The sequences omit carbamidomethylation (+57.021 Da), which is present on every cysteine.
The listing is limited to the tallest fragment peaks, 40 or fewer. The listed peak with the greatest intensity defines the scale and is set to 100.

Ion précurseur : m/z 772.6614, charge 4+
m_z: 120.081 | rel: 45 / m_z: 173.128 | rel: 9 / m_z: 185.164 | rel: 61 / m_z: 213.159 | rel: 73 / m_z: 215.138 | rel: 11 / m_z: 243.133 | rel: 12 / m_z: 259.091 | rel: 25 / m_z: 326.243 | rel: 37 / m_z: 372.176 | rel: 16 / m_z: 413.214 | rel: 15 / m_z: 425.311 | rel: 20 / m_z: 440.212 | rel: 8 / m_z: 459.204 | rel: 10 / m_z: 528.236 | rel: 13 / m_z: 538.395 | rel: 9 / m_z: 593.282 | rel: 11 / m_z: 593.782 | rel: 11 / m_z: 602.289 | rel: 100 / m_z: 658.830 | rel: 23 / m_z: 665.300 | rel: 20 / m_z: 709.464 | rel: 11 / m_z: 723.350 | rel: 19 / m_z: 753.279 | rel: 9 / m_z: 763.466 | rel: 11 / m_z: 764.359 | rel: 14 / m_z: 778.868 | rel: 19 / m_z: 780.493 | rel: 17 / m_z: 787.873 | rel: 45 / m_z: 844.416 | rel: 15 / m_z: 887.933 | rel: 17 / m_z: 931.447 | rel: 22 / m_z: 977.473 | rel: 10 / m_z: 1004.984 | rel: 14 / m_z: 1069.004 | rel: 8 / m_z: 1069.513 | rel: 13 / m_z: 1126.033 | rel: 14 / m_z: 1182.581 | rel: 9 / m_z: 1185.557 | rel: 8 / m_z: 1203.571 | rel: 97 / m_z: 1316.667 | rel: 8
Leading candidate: [Carbamyl]-KKVLIVLNGAFSSIEEIPENVVHDHEK
Confidence: 0.90
Lower-ranked matches: n/a
Elemental formula: C138H223N37O43 | Intensity explained: 93% | Backbone bonds with an ion: 16 of 26 | Species: Homo sapiens | Precursor neutral mass: 3086.616 Da | Stretches of unproven order: K1-V6, G9-A10, P18-E19, N20-V21, H25-K27
Annotation: 413.214 [y3+], 528.236 [y4+], 665.300 [y5+], 764.359 [y6+], 977.473 [y8+], 1203.571 [y10+], 602.289 [y10++], 1316.667 [y11+], 658.830 [y11++], 723.350 [y12++], 787.873 [y13++], 844.416 [y14++], 887.933 [y15++], 931.447 [y16++], 1004.984 [y17++], 1069.004 [y19++], 1126.033 [y20++], 1182.581 [y21++], 1185.557 [y10-H2O+], 593.282 [y10-H2O++], 593.782 [y10-NH3++], 778.868 [y13-H2O++], 185.164 [internal VL-CO], 213.159 [internal VL], 215.138 [internal IE-CO], 243.133 [internal IE], 259.091 [internal EE], 326.243 [internal VLI], 372.176 [internal IEE], 425.311 [internal VLIV], 440.212 [internal PENV], 459.204 [internal SIEE], 120.081 [Imm-F], 1069.513 [y19++ isotope]

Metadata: The sample under study is from Homo sapiens. Peptide fragmentation: HCD.